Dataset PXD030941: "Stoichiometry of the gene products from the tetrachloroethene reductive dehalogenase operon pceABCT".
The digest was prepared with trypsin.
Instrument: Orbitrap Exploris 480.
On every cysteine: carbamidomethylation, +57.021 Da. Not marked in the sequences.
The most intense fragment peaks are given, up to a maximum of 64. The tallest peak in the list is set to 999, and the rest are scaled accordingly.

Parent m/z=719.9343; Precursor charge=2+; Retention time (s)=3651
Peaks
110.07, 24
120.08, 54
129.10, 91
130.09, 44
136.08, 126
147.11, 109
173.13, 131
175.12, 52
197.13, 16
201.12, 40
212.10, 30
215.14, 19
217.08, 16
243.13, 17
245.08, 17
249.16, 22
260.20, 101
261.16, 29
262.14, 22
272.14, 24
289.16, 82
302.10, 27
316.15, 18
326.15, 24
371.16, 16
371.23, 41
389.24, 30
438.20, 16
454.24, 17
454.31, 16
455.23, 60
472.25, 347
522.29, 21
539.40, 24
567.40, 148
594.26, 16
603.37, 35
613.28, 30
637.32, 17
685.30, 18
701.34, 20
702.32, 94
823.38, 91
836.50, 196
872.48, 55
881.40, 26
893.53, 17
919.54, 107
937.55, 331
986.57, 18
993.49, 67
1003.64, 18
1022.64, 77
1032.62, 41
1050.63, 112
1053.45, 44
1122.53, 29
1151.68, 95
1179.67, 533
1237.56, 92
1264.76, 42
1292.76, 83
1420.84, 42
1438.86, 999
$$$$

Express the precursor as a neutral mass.
Using (m/z − 1.00728) × 2, the mass is 1437.854 Da.

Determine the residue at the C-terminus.
That is lysine (K).

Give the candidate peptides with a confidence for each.
RLIALPGDTIEIK
Match probability: 99%

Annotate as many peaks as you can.
1438.86: p, 1179.67: b11, 937.55: b9, 836.50: b8, 567.40: b5, 1050.63: b10, 147.11: y1, 919.54: b9-H2O, 260.20: y2, 1151.68: y11-H2O, 129.10: y1-H2O, 1292.76: b12, 1022.64: a10, 872.48: y8, 130.09: y1-NH3, 1264.76: a12, 1032.62: b10-H2O, 371.23: y3-H2O, 603.37: y5, 613.28: internal PGDTIE, 389.24: y3, 539.40: a5, 215.14: internal TI, 243.13: internal IE, 371.16: internal PGDT, 197.13: internal TI-H2O, 217.08: internal DT, 454.31: b4
Looks chimeric with: SIDEGLGEDFIDK, 2+, precursor 719.34. Ions: 201.12: b2, 262.14: y2, 316.15: b3, 522.29: y4, 637.32: y5, 823.38: y7, 993.49: y9, 1122.53: y10, 1237.56: y11